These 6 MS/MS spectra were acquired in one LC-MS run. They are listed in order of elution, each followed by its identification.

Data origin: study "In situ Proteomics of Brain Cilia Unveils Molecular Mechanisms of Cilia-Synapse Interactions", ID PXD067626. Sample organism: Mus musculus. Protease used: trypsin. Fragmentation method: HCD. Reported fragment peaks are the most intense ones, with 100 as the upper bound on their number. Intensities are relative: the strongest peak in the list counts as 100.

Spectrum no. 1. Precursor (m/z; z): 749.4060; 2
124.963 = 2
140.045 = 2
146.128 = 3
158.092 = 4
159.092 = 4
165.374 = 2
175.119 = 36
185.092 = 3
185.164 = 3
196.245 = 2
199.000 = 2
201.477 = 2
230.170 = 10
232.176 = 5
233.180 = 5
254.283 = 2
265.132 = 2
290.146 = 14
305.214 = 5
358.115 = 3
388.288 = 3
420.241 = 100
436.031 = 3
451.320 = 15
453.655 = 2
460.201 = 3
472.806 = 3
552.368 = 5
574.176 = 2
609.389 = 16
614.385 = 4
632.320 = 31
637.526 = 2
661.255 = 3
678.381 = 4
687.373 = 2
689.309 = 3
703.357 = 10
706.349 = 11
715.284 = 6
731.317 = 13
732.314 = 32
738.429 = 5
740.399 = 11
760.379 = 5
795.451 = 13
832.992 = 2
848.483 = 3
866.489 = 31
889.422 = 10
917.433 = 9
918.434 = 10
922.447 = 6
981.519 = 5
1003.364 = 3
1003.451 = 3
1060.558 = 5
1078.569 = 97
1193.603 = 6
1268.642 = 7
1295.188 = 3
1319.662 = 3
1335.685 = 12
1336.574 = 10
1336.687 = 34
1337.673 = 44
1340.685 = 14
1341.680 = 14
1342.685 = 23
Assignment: (tmtpro)-DPDAGEGTK(tmtpro)
Estimated probability: 0.99
Fragment annotation: 305.214 = cleaved tag | 420.241 = b1 | 451.320 = y1 | 552.368 = y2 | 609.389 = y3 | 632.320 = b3 | 703.357 = b4 | 738.429 = y4 | 740.399 = precursor-H2O++ | 760.379 = b5 | 795.451 = y5 | 848.483 = y6-H2O | 866.489 = y6 | 889.422 = b6 | 981.519 = y7 | 1060.558 = y8-H2O | 1078.569 = y8

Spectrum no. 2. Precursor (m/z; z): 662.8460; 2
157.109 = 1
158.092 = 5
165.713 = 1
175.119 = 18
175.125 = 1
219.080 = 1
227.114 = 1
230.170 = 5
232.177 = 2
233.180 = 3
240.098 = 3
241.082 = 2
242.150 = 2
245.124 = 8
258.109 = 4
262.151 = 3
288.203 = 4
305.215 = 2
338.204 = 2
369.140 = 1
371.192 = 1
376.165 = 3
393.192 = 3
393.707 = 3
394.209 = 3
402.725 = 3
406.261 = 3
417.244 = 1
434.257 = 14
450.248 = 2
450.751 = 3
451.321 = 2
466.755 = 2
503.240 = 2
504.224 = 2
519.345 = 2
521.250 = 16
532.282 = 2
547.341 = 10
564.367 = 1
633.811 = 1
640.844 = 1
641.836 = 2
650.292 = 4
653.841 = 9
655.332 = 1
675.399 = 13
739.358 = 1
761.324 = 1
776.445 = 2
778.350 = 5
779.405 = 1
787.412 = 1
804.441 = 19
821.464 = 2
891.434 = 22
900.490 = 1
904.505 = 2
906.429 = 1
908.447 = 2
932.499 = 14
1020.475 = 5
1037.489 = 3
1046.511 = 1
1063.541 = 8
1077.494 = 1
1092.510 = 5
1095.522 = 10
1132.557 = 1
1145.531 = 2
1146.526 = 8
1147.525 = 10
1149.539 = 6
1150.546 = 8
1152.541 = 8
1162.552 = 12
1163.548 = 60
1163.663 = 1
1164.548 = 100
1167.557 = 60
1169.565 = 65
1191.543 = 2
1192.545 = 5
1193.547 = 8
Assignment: (tmtpro)-ELQEQMSR
Estimated probability: 0.99
Fragment annotation: 157.109 = y1-H2O | 158.092 = y1-NH3 | 175.119 = y1 | 245.124 = y2-NH3 | 262.151 = y2 | 305.215 = cleaved tag | 371.192 = LQE internal | 376.165 = y3-NH3 | 393.192 = y3 | 406.261 = a1 | 434.257 = b1 | 503.240 = y4-H2O | 504.224 = y4-NH3 | 519.345 = a2 | 521.250 = y4 | 547.341 = b2 | 650.292 = y5 | 653.841 = precursor-H2O++ | 675.399 = b3 | 761.324 = y6-NH3 | 776.445 = a4 | 778.350 = y6 | 787.412 = b4-NH3 | 804.441 = b4 | 891.434 = y7 | 904.505 = a5 | 932.499 = b5 | 1046.511 = b6-NH3 | 1063.541 = b6 | 1132.557 = b7-H2O

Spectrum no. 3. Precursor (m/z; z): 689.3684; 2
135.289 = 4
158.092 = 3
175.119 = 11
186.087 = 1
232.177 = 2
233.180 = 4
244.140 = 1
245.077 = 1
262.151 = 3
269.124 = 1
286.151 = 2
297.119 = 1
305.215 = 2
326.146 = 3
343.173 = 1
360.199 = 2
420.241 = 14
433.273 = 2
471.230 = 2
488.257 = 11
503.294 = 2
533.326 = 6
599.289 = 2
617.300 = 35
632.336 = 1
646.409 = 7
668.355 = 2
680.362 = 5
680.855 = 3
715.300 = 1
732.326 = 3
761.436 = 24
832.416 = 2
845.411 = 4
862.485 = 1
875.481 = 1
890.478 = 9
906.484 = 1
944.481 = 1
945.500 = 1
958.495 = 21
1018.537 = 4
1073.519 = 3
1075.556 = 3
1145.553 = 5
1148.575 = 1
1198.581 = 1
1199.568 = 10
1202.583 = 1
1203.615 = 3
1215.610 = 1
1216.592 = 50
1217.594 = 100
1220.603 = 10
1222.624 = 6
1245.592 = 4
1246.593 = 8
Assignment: (tmtpro)-DIIDEQGQR
Estimated probability: 0.99
Fragment annotation: 158.092 = y1-NH3 | 175.119 = y1 | 186.087 = QG internal | 245.077 = DE internal | 286.151 = y2-NH3 | 305.215 = cleaved tag | 343.173 = y3-NH3 | 360.199 = y3 | 420.241 = b1 | 471.230 = y4-NH3 | 488.257 = y4 | 533.326 = b2 | 599.289 = y5-H2O | 617.300 = y5 | 646.409 = b3 | 680.362 = precursor-H2O++ | 680.855 = precursor-NH3++ | 715.300 = y6-NH3 | 732.326 = y6 | 761.436 = b4 | 845.411 = y7 | 862.485 = a5 | 890.478 = b5 | 958.495 = y8 | 1018.537 = b6 | 1075.556 = b7 | 1203.615 = b8

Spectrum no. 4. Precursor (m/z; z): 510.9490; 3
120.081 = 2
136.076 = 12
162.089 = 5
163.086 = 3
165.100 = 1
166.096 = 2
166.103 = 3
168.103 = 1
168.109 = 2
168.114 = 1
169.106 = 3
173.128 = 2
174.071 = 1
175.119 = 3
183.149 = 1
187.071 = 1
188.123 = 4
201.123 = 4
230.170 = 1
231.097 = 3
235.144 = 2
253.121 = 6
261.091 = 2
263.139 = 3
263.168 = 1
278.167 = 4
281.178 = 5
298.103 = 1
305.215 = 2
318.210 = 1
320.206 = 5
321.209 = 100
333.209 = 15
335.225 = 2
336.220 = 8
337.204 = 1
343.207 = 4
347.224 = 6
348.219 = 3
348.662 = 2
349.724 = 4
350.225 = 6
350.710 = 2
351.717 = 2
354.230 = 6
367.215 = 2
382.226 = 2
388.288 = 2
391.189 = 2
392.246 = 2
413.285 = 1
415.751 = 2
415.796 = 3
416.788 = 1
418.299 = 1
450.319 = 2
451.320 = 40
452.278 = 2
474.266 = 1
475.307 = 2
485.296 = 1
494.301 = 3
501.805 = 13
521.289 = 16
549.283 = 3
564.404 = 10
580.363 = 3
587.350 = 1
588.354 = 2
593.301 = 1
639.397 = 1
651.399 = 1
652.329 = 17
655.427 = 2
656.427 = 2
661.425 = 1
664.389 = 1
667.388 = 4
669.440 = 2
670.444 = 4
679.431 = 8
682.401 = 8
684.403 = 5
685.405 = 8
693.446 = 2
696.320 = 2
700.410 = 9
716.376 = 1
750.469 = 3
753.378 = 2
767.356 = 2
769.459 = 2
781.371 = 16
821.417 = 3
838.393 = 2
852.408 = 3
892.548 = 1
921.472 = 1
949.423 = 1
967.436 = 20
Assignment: (tmtpro)-SEMEADIK(tmtpro)
Estimated probability: 0.99
Fragment annotation: 305.215 = cleaved tag | 392.246 = b1 | 451.320 = y1 | 521.289 = b2 | 564.404 = y2 | 652.329 = b3 | 661.425 = y3-H2O | 679.431 = y3 | 750.469 = y4 | 753.378 = a4 | 781.371 = b4 | 852.408 = b5 | 949.423 = b6-H2O | 967.436 = b6

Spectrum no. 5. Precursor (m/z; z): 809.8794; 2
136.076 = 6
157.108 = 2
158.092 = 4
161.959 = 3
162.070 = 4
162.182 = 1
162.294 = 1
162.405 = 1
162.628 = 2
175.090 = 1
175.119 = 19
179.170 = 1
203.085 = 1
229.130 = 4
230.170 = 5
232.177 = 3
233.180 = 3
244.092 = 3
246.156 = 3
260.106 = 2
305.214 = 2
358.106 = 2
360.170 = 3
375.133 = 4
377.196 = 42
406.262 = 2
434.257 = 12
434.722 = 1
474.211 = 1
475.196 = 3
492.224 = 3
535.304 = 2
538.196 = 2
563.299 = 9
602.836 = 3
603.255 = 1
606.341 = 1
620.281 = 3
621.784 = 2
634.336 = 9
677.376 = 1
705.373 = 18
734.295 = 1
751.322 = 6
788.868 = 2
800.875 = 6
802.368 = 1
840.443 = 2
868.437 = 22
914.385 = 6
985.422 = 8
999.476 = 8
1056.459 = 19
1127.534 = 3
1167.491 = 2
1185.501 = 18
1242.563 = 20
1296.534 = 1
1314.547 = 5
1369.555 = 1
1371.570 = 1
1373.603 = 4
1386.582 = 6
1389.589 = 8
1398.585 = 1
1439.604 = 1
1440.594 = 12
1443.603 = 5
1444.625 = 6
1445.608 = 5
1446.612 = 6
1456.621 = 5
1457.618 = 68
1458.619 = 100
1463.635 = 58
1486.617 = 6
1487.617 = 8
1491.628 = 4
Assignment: (tmtpro)-EEAAYMQDMAR
Estimated probability: 0.99
Fragment annotation: 136.076 = Imm-Y | 157.108 = y1-H2O | 158.092 = y1-NH3 | 175.090 = MA-CO internal | 175.119 = y1 | 203.085 = MA internal | 229.130 = y2-NH3 | 244.092 = QD internal | 246.156 = y2 | 260.106 = MQ internal | 305.214 = cleaved tag | 360.170 = y3-NH3 | 375.133 = MQD internal | 377.196 = y3 | 406.262 = a1 | 434.257 = b1 | 474.211 = y4-H2O | 475.196 = y4-NH3 | 492.224 = y4 | 535.304 = a2 | 538.196 = YMQD internal | 563.299 = b2 | 603.255 = y5-NH3 | 606.341 = a3 | 620.281 = y5 | 634.336 = b3 | 677.376 = a4 | 705.373 = b4 | 734.295 = y6-NH3 | 751.322 = y6 | 800.875 = precursor-H2O++ | 840.443 = a5 | 868.437 = b5 | 914.385 = y7 | 985.422 = y8 | 999.476 = b6 | 1056.459 = y9 | 1127.534 = b7 | 1167.491 = y10-H2O | 1185.501 = y10 | 1242.563 = b8 | 1373.603 = b9

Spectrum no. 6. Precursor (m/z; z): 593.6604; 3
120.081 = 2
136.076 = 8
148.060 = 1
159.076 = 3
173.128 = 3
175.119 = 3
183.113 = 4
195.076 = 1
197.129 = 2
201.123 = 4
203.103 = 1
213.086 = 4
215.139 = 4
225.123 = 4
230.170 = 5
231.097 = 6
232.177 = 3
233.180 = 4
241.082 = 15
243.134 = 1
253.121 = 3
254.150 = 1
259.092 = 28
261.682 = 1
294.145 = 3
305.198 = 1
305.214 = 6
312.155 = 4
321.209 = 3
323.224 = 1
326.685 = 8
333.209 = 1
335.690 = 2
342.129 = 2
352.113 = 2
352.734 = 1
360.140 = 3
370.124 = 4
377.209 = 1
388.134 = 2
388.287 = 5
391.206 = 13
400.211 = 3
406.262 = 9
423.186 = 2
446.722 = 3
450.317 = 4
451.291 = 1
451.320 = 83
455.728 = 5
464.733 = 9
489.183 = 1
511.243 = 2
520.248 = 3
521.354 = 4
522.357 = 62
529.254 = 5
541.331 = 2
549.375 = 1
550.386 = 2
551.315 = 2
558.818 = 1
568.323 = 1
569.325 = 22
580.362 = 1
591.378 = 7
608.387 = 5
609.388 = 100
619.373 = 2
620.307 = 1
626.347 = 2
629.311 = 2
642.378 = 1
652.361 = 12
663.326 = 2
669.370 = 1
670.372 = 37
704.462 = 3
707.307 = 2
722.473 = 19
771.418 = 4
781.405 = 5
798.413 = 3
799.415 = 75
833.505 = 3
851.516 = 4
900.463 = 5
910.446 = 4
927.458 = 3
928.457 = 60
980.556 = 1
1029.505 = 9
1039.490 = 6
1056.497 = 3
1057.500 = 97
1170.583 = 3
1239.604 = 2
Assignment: (tmtpro)-TYTEEELSAK(tmtpro)
Estimated probability: 0.99
Fragment annotation: 136.076 = Imm-Y | 159.076 = SA internal | 173.128 = LS-CO internal | 183.113 = LS-H2O internal | 201.123 = LS internal | 203.103 = TE-CO internal | 213.086 = TE-H2O internal | 215.139 = EL-CO internal | 225.123 = EL-H2O internal | 231.097 = TE internal | 241.082 = EE-H2O internal | 243.134 = EL internal | 259.092 = EE internal | 261.682 = y2++ | 305.198 = y3++ | 305.214 = cleaved tag | 342.129 = TEE-H2O internal | 352.734 = y4-H2O++ | 360.140 = TEE internal | 370.124 = EEE-H2O internal | 388.134 = EEE internal | 406.262 = b1 | 451.320 = y1 | 489.183 = TEEE internal | 522.357 = y2 | 541.331 = a2 | 551.315 = b2-H2O | 569.325 = b2 | 591.378 = y3-H2O | 609.388 = y3 | 642.378 = a3 | 652.361 = b3-H2O | 670.372 = b3 | 704.462 = y4-H2O | 722.473 = y4 | 771.418 = a4 | 781.405 = b4-H2O | 799.415 = b4 | 833.505 = y5-H2O | 851.516 = y5 | 900.463 = a5 | 910.446 = b5-H2O | 928.457 = b5 | 980.556 = y6 | 1029.505 = a6 | 1039.490 = b6-H2O | 1057.500 = b6 | 1170.583 = b7 | 1239.604 = b8-H2O